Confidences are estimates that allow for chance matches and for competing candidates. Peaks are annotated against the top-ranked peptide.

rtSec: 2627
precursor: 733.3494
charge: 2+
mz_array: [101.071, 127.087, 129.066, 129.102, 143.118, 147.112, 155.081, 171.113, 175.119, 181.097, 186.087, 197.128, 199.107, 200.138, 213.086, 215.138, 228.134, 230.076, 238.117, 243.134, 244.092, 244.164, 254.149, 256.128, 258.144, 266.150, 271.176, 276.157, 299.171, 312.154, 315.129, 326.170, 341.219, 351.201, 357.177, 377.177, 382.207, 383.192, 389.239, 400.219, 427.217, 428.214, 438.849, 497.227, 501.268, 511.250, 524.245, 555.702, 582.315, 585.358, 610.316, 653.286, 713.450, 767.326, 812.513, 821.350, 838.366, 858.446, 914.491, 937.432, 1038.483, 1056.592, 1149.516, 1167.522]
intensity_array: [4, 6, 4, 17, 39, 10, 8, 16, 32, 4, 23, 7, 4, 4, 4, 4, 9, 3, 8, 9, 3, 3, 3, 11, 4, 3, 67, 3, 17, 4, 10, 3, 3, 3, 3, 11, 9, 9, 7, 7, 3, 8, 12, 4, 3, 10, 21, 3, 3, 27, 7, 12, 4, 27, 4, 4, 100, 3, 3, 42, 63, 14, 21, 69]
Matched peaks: 175.119 = y1 | 377.177 = y3 | 524.245 = y4 | 653.286 = y5 | 767.326 = y6 | 838.366 = y7 | 937.432 = y8 | 1038.483 = y9 | 1167.522 = y10 | 129.066 = b2 | 186.087 = b3 | 299.171 = b4 | 428.214 = b5 | 1149.516 = y10-H2O | 511.250 = b6-H2O | 610.316 = b7-H2O | 101.071 = a2 | 271.176 = a4 | 400.219 = a5 | 143.118 = int. GI-CO | 171.113 = int. GI | 215.138 = int. IE-CO | 228.134 = int. GGI | 243.134 = int. IE | 244.092 = int. NE | 315.129 = int. ANE | 357.177 = int. GGIE
Putative peptide: AGGIETVANEFSDR
P(correct): 99%
Molecular formula: C61H96N18O24; Share of listed intensity explained: 74%; Cleavages seen: 11 of 13; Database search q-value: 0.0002; Neutral mass: 1464.684 Da

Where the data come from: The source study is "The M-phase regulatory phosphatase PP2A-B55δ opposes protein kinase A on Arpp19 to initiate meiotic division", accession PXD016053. The origin of the sample is Xenopus laevis. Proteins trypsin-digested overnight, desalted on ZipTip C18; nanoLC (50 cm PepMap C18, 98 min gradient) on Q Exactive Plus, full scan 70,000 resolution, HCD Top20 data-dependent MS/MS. Proteolytic enzyme: trypsin. Mass spectrometer used: Q Exactive Plus.